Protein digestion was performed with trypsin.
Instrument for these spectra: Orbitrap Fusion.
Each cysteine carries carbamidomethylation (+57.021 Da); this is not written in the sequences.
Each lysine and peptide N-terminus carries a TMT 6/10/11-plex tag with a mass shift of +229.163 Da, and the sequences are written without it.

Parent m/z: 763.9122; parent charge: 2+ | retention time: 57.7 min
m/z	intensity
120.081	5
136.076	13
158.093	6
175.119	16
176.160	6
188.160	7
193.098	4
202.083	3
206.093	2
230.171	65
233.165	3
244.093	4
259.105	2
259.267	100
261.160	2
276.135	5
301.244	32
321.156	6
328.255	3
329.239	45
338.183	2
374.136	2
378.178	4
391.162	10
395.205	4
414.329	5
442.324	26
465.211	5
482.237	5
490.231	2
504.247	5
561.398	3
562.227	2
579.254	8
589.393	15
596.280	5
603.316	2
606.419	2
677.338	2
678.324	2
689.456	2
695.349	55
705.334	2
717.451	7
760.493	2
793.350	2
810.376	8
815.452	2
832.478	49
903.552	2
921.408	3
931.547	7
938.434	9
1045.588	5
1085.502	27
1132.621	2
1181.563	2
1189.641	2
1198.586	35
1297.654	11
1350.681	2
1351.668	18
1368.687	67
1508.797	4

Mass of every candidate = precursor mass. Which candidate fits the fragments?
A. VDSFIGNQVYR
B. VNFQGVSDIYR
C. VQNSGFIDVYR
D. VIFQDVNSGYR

D, that is, VIFQDVNSGYR. Series b and y, matched ions: 5 for A, 5 for B, 5 for C and 19 for D.

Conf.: very strong, 99%
Annotation:
120.08  Imm-F
136.08  Imm-Y
158.09  y1-NH3
175.12  y1
202.08  int NS
230.17  intact tag
233.17  int IF-CO
244.09  int QD
259.11  int NSG
261.16  int IF
276.14  int FQ
301.24  a1
321.16  y2-NH3
329.24  b1
338.18  y2
378.18  y3-NH3
391.16  int FQD
395.21  y3
414.33  a2
442.32  b2
465.21  y4-NH3
482.24  y4
490.23  int FQDV
504.25  int IFQD
561.40  a3
579.25  y5-NH3
589.39  b3
596.28  y5
677.34  y6-H2O
678.32  y6-NH3
689.46  a4
695.35  y6
717.45  b4
793.35  y7-NH3
810.38  y7
815.45  b5-NH3
832.48  b5
903.55  a6
921.41  y8-NH3
931.55  b6
938.43  y8
1045.59  b7
1085.50  y9
1132.62  b8
1181.56  y10-NH3
1189.64  b9
1198.59  y10